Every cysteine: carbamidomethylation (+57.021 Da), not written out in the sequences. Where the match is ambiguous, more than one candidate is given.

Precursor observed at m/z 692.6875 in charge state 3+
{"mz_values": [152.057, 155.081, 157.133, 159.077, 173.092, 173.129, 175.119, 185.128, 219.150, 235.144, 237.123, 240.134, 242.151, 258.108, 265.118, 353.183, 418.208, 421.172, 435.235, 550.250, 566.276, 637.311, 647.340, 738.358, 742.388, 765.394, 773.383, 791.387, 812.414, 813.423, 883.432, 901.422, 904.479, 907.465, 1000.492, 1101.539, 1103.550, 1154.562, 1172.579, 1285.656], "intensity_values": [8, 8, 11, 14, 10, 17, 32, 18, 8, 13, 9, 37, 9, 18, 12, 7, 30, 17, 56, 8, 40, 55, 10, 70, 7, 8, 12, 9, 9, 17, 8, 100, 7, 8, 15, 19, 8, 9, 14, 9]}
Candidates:
1. GTVYEQLLATVYTAMPYR: 99%
Modifications: none
Calculated monoisotopic mass: 2075.0398 Da
Precursor error: +0.4 ppm
Share of listed intensity explained: 84%
Cleavages seen: 12 of 17
Protein: Peptidase M16-like protein (Zn-dependent peptidase) (Rmet_0282, Q1LRQ8)
Organism: Cupriavidus metallidurans
Annotated peaks: y7 901.422, y6 738.358, y3 435.235, y5 637.311, y4 566.276, b3-H2O 240.134, y1 175.119, y3-NH3 418.208, y9 1101.539, int(LA) 185.128, int(EQ) 258.108, int(YEQ) 421.172, y8 1000.492, y10 1172.579, b2 159.077, b7-H2O 773.383, int(YT) 265.118, int(LA-CO) 157.133, int(AT) 173.092, y10-H2O 1154.562, int(YT-CO) 237.123, int(QL) 242.151, y11 1285.656, b7 791.387, int(AT-H2O) 155.081, b5 550.250, b8 904.479

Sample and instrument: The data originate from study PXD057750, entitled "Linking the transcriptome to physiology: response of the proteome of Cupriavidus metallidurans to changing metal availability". The analysed material came from Cupriavidus metallidurans CH34. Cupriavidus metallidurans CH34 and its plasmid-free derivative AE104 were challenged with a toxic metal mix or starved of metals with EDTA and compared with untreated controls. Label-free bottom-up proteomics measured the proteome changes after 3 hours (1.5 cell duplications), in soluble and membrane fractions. Experimental condition: medium: Tris-buffered mineral salt medium with sodium gluconate. The protease here was trypsin. How were the spectra acquired? On Orbitrap Exploris 480, using HCD.